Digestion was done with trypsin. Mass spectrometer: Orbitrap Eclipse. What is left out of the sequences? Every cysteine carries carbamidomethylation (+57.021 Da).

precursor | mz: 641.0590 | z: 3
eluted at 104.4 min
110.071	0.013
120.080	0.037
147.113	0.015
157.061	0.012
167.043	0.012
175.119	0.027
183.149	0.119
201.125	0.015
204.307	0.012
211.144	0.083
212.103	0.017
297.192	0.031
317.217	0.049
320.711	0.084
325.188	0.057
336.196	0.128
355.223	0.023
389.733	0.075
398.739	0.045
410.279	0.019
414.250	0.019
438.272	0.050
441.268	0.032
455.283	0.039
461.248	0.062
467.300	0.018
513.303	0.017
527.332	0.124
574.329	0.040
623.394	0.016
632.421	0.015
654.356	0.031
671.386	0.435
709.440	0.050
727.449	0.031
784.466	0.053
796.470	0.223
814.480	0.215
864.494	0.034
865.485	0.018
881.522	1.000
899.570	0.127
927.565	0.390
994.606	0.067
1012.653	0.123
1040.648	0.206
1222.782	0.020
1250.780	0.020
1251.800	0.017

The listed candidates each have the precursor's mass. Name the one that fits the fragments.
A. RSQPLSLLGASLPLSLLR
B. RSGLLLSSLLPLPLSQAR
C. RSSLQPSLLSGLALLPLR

B: RSGLLLSSLLPLPLSQAR. Count the b and y ions that match: 1 for A, 17 for B and 1 for C.

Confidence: 0.99
Ions assigned: 881.522 [y8], 671.386 [y6], 927.565 [b9], 796.470 [b8-H2O], 814.480 [b8], 1040.648 [b10], 336.196 [y6 2+], 899.570 [a9], 527.332 [b5], 1012.653 [a10], 183.149 [int LP-CO], 320.711 [b6 2+], 211.144 [int LP], 994.606 [y9], 461.248 [y4], 784.466 [y7], 709.440 [b7-H2O], 398.739 [b8-H2O 2+], 574.329 [y5], 455.283 [b9-H2O 2+], 864.494 [y8-NH3], 441.268 [y8 2+], 654.356 [y6-NH3], 727.449 [b7], 175.119 [y1], 355.223 [b7-H2O 2+], 1250.780 [b12], 414.250 [b4], 623.394 [b6-NH3], 201.125 [int LS]